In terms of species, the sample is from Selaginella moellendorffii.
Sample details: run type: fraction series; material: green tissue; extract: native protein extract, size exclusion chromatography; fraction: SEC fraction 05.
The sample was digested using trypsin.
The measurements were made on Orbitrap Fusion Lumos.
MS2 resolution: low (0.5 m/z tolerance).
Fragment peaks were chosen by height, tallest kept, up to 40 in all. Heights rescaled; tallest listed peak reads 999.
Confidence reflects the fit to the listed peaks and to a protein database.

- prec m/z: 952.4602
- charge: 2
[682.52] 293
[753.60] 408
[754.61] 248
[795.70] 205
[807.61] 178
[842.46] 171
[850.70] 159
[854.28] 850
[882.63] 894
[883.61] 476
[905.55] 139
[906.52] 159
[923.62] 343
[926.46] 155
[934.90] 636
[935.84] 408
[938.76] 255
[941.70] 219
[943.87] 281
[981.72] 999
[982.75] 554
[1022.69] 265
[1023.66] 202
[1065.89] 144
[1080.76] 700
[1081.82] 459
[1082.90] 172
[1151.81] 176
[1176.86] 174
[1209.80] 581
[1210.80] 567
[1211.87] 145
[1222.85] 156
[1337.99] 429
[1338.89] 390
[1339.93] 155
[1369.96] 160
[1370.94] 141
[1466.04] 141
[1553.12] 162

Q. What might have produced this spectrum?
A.
  FGFSQQEVVEAFETSAK: 0.99

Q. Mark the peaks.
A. y9 = 981.72, y8 = 882.63, y10 = 1080.76, y11 = 1209.80, y9 iso1 = 982.75, y8 iso1 = 883.61, y10 iso1 = 1081.82, y12 = 1337.99, y7 = 753.60, y12 iso1 = 1338.89, b8 = 923.62, y6 = 682.52, precursor-H2O^2 = 943.87, b9 = 1022.69, y7 iso1 = 754.61, b9 iso1 = 1023.66, b7-NH3 = 807.61, b10 = 1151.81, b12 = 1369.96, b8-NH3 = 906.52, y15^2 = 850.70, b11 = 1222.85, b12 iso1 = 1370.94, y13 = 1466.04, b8-H2O = 905.55

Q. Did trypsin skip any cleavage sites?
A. Missed cleavages: none.

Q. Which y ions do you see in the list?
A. y6, y7, y8, y9, y10, y11, y12, y13 and y15.

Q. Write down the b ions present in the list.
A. b8, b9, b10, b11 and b12.

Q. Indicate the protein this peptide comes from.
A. Enoyl reductase (ER) domain-containing protein (SELMODRAFT_272108, D8T383), residues 331 to 347 (shared; other genes: 1).